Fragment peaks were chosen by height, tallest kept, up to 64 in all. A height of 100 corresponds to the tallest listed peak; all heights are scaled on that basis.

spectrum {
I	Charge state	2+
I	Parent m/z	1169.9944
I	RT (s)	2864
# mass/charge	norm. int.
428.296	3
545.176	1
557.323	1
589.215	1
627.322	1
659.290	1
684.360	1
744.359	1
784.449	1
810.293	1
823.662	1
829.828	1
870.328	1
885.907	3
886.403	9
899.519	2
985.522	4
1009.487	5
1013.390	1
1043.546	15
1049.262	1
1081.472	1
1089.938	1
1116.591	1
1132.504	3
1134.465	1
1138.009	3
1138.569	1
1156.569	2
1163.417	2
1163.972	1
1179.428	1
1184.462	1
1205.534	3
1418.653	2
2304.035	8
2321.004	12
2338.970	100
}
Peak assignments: 557.323 -> y5 | 589.215 -> b6-H2O | 784.449 -> y7 | 1138.569 -> y10-H2O | 1156.569 -> y10 | 1418.653 -> y12 | 2338.970 -> prec
Plausible peptides:
* SSDDTTDAQM(ox)DEQDLNEPLAK - about even
Neutral mass: 2337.974 Da

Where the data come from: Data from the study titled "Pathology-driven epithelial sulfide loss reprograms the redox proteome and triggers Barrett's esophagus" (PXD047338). Species: Homo sapiens. Experimental condition: material: esophageal biopsy. The digesting enzyme was trypsin. Run on timsTOF Pro 2.